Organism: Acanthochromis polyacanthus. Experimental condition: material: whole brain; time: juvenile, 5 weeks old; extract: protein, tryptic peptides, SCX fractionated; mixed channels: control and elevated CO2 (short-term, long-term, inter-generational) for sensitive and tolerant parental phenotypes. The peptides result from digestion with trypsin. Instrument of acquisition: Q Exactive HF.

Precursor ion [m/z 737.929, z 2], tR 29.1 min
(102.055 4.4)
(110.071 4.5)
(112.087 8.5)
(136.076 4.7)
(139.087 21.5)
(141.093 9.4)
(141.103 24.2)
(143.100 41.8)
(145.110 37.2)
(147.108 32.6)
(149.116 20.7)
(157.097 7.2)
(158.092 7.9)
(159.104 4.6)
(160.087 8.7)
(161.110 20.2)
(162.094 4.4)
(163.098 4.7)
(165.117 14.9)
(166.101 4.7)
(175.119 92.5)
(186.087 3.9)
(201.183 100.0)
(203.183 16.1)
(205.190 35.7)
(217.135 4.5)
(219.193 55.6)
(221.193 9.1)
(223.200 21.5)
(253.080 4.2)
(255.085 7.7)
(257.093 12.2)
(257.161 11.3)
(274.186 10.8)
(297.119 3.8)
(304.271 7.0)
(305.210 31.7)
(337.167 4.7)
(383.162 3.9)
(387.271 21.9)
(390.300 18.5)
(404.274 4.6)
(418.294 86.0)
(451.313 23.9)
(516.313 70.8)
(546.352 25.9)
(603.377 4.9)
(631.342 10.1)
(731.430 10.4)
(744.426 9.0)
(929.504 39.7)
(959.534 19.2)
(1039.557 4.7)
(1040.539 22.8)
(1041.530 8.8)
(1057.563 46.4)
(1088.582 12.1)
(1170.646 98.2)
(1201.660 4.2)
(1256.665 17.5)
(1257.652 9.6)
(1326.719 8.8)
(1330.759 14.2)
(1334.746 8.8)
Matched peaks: y1 +R 175.119, y2 +V 274.186, y3 +L 387.271, y4 +E 516.313, y5 +D 631.342, y6 +L 744.426, y8 +GQ 929.504, y9 +Q 1057.563, b1 +[iTRAQ8plex]-L 418.294, b2 +Q 546.352, b3 +G 603.377, b4 +Q 731.430, b6 +LD 959.534, b7 +E 1088.582, b8 +L 1201.660, y1-17 158.092, y2-17 257.161, y9-18 1039.557, y9-17 1040.539, a1 390.300, E immonium 102.055, R-17 immonium 112.087, whole tag 305.210
Proposed sequence: [iTRAQ8plex]-LQGQLDELVR
Confidence: 99%
Alternatives: none found
Mods: an iTRAQ 8-plex tag on the N-terminus | Elemental formula: C57[13C]7H111N18[15N]O20 | Calculated monoisotopic mass: 1473.8458 Da | Explained intensity: 43% | Cleavages seen: 9 of 9 | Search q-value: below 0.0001 | Order not fixed by the main ion series: none